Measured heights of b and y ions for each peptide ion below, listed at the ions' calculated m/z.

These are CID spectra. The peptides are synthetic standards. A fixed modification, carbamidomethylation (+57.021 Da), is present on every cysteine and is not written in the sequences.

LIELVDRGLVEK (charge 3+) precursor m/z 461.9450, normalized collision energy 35
227.175:7.00 = b2
356.218:1.00 = b3
514.809:7.00 = y9++
579.330:100.00 = y10++
635.872:10.00 = y11++

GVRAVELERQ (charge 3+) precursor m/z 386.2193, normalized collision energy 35
147.076:9.00 = y1
157.097:6.00 = b2
216.614:4.00 = y3++
242.156:25.00 = b5++
273.156:85.01 = y4++
303.178:27.00 = y2
306.677:58.01 = b6++
313.198:29.00 = b3
337.677:14.00 = y5++
363.219:79.00 = b7++
422.730:1.00 = y7++
427.740:14.00 = b8++
432.220:100.00 = y3
483.304:30.00 = b5
500.780:30.00 = y8++
505.791:37.99 = b9++
545.304:87.99 = y4
612.346:50.98 = b6
674.347:18.01 = y5
725.430:3.00 = b7

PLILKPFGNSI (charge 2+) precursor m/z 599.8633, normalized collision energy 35
211.144:57.13 = b2
219.134:4.08 = y2
324.228:57.13 = b3
390.198:1.02 = y4
433.779:5.10 = b8++
437.312:34.69 = b4
438.253:7.14 = y8++
490.800:7.14 = b9++
494.795:5.10 = y9++
534.316:60.21 = b10++
537.267:2.04 = y5
551.337:2.04 = y10++
565.407:24.49 = b5
634.320:55.08 = y6
662.460:1.02 = b6
762.414:67.33 = y7
809.528:7.14 = b7
866.550:4.08 = b8
875.499:85.69 = y8
980.593:10.21 = b9
988.583:100.00 = y9
1067.625:5.10 = b10
1101.667:9.19 = y10

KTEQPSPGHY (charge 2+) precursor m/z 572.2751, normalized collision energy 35
182.081:2.00 = y1
230.150:3.00 = b2
292.656:3.00 = b5++
319.140:15.00 = y2
329.153:6.00 = y6++
359.193:11.00 = b3
376.162:6.00 = y3
384.698:2.00 = b7++
473.214:83.98 = y4
481.738:100.00 = b9++
487.251:15.00 = b4
508.228:2.00 = y9++
560.246:8.00 = y5
584.304:1.00 = b5
657.299:75.98 = y6
671.336:26.00 = b6
768.389:23.00 = b7
785.358:5.00 = y7
825.410:26.00 = b8
914.400:11.00 = y8
962.469:4.00 = b9
1015.448:32.01 = y9